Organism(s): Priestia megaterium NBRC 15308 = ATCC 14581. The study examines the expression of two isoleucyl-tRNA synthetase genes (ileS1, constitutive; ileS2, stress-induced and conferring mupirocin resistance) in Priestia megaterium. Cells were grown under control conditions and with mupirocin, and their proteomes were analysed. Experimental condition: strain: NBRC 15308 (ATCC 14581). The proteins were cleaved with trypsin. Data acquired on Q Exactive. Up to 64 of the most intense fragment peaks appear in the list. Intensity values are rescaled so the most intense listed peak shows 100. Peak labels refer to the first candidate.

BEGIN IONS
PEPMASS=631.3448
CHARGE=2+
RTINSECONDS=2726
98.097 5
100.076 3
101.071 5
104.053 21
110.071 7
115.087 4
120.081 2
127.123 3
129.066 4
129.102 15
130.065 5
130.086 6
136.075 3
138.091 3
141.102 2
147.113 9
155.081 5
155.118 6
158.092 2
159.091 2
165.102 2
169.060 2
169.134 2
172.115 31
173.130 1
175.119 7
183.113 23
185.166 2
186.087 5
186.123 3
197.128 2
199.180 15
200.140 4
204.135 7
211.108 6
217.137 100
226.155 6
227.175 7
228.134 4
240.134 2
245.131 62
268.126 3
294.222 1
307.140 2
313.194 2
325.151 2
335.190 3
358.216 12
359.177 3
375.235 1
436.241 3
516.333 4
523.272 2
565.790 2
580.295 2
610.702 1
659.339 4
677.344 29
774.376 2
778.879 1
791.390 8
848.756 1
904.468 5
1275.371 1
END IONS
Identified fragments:
147.113: y1 +K
335.190: y3 +ST
436.241: y4 +T
523.272: y5 +S
580.295: y6 +G
677.344: y7 +P
791.390: y8 +N
904.468: y9 +I
245.131: b2 +ML
358.216: b3 +I
129.102: y1-H2O
130.086: y1-NH3
659.339: y7-H2O
217.137: a2
155.081: PG internal
199.180: LI-CO internal
200.140: IN-CO internal
227.175: LI internal
228.134: IN internal
104.053: imm M
Hits:
#1 MLIINPGSTSTK	99%
Molecular formula: C54H96N14O18S
Theoretical neutral mass: 1260.6748 Da
Intensity explained: 63%
Bonds covered: 9 of 11
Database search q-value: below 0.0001
Protein match: Probable butyrate kinase (buk, A0A0B6AFK1)
Protein's organism: Priestia megaterium
Order not shown by the fragments: M1-L2, S10-T11